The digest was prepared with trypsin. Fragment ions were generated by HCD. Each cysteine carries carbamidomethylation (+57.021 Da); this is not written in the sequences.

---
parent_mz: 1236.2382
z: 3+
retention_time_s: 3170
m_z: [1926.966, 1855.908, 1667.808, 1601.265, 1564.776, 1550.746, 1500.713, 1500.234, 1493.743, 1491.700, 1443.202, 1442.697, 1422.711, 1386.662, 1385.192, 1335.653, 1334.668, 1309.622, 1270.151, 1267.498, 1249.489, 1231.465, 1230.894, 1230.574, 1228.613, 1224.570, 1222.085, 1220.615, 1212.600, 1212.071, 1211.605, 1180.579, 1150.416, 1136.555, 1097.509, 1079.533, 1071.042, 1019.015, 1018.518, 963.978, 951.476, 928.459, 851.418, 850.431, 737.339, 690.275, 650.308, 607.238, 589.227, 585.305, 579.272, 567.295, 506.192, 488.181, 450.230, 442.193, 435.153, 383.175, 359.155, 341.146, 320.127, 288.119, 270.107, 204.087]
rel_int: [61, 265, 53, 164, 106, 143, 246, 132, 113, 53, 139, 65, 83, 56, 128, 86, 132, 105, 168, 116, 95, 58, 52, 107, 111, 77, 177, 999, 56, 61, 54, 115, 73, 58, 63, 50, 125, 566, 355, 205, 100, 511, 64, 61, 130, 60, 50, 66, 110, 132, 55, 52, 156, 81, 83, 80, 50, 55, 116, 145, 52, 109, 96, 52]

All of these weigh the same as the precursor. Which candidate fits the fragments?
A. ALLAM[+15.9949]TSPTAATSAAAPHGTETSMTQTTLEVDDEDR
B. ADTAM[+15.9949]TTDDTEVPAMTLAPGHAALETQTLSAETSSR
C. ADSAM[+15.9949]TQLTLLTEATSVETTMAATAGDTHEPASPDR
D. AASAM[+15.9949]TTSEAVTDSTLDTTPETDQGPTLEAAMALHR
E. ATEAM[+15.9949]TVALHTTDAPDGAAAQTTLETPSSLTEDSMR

Best fit: B
Count of matched b and y ions: 0 for A, 32 for B, 2 for C, 0 for D and 1 for E.

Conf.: 0.99
Annotation:
- 450.230: y4
- 579.272: y5 +E
- 650.308: y6 +A
- 737.339: y7 +S
- 850.431: y8 +L
- 951.476: y9 +T
- 1079.533: y10 +Q
- 1180.579: y11 +T
- 1309.622: y12 +E
- 1422.711: y13 +L
- 1493.743: y14 +A
- 1564.776: y15 +A
- 851.418: y16++ +H
- 1855.908: y18 +PG
- 928.459: y18++
- 1926.966: y19 +A
- 963.978: y19++
- 1071.042: y21++ +TL
- 1136.555: y22++ +M
- 1220.615: y24++ +PA
- 1270.151: y25++ +V
- 1334.668: y26++ +E
- 1385.192: y27++ +T
- 1442.697: y28++ +D
- 1500.234: y29++ +D
- 1550.746: y30++ +T
- 1601.265: y31++ +T
- 288.119: b3 +ADT
- 359.155: b4 +A
- 506.192: b5 +M[+15.9949]
- 607.238: b6 +T
- 1267.498: b12
- 1211.605: y24-H2O++
- 1491.700: y29-NH3++
- 270.107: b3-H2O
- 341.146: b4-H2O
- 442.193: b5-CH4SO
- 488.181: b5-H2O
- 589.227: b6-H2O
- 690.275: b7-H2O
- 1150.416: b11-H2O
- 1249.489: b12-H2O
- 1230.574: p-NH3+++
- 320.127: int. TAM[+15.9949]
- 435.153: int. DTAM[+15.9949]
- 585.305: int. PAMTLA
- 1443.202: y28++ 13C